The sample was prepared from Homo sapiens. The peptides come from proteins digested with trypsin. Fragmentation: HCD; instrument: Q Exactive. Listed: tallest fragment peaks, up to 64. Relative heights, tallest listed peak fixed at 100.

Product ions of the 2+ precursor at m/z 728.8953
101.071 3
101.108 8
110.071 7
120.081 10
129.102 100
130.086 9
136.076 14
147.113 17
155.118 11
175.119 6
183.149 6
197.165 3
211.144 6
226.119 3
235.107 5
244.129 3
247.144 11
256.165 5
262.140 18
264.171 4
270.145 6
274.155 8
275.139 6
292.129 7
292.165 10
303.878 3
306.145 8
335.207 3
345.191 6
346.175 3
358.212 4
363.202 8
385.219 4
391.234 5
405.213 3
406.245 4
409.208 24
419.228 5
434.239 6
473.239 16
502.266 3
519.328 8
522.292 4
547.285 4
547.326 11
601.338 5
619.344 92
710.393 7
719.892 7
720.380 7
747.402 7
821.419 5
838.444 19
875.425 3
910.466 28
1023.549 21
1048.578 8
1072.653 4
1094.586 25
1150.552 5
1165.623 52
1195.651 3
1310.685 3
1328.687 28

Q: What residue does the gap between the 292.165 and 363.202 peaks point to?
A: Gap: 71.037 | Match: alanine (A) | Residue mass: 71.037

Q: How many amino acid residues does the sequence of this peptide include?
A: 12 amino acid residues.

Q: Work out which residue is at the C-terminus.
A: Residue: lysine (K).

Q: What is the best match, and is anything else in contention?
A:
- KYAALYQPLFDK (0.99)

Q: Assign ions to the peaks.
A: 129.10 y1-H2O | 619.34 y5 | 1165.62 y10 | 910.47 y7 | 1328.69 y11 | 1094.59 y9 | 409.21 y3 | 1023.55 y8 | 838.44 b7 | 262.14 y2 | 147.11 y1 | 473.24 internal PLFD | 136.08 Y immonium | 547.33 b5 | 120.08 F immonium | 292.17 b2 | 130.09 y1-NH3 | 306.15 internal YAA | 274.16 b2-H2O | 519.33 a5 | 101.11 a1 | 363.20 b3 | 1048.58 b9 | 719.89 prec-H2O(2+) | 710.39 b6 | 747.40 y6 | 292.13 internal YQ | 720.38 prec-NH3(2+) | 211.14 internal PL | 434.24 b4 | 275.14 b2-NH3 | 345.19 b3-H2O | 183.15 internal PL-CO | 419.23 internal YAAL | 256.17 internal AAL | 821.42 b7-NH3 | 601.34 y5-H2O | 235.11 internal YA | 358.21 internal PLF | 522.29 y4 | 406.25 a4 | 264.17 a2 | 226.12 internal QP | 1310.69 b11 | 1195.65 b10 | 346.18 b3-NH3 | 405.21 internal LYQ | 101.07 Q immonium | 335.21 a3 | 502.27 internal LYQP | 244.13 y2-H2O